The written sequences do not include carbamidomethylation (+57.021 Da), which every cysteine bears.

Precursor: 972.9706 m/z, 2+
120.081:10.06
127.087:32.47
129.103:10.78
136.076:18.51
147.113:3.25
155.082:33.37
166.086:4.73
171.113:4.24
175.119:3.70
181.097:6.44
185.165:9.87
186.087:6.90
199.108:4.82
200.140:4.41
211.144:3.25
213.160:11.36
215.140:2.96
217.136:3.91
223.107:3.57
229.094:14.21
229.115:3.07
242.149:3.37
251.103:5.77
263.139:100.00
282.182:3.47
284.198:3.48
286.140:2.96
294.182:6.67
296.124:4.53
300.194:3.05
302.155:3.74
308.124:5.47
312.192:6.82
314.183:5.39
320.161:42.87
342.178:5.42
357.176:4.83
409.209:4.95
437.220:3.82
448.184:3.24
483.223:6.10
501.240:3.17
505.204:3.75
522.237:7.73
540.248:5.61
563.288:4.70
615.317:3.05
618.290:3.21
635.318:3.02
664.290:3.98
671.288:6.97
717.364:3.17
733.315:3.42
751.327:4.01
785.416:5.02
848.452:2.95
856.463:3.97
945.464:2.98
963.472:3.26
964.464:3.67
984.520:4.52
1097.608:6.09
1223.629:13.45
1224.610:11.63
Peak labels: 166.086 (y1 +F) | 263.139 (y2 +P) | 320.161 (y3 +G) | 483.223 (y4 +Y) | 540.248 (y5 +G) | 671.288 (y6 +M) | 213.160 (b2 +IV) | 300.194 (b3 +S) | 848.452 (b9) | 963.472 (b10 +D) | 282.182 (b3-H2O) | 717.364 (b8-H2O) | 945.464 (b10-H2O) | 185.165 (a2) | 964.464 (parent-NH3 2+) | 127.087 (internal GP-CO) | 155.082 (internal GP) | 171.113 (internal GL) | 181.097 (internal PT-H2O) | 199.108 (internal PT) | 215.140 (internal TI) | 223.107 (internal SY-CO) | 242.149 (internal AGL) | 251.103 (internal SY) | 286.140 (internal GLD) | 294.182 (internal PTI-H2O) | 302.155 (internal IMG) | 308.124 (internal SYG) | 312.192 (internal PTI) | 357.176 (internal AGLD) | 120.081 (imm(F)) | 136.076 (imm(Y))
What it could be:
1) IVSYGSAGLDPTIMGYGPF, probability 99%
PTMs: none | Precursor error: -3.7 ppm | Bond coverage: 10 of 18 | Precursor neutral mass: 1943.927 Da | Order not shown by the fragments: I1-V2, Y4-L9, P11-I13

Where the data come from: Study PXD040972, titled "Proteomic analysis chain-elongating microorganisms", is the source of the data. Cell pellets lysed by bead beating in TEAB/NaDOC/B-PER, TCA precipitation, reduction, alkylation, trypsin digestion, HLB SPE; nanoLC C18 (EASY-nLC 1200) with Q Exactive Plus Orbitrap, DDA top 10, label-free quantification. Experimental condition: organism: Clostridium kluyveri-dominated enrichment culture; material: cell pellet; medium: mineral medium. The digestion used trypsin. The peptide ions were fragmented by HCD.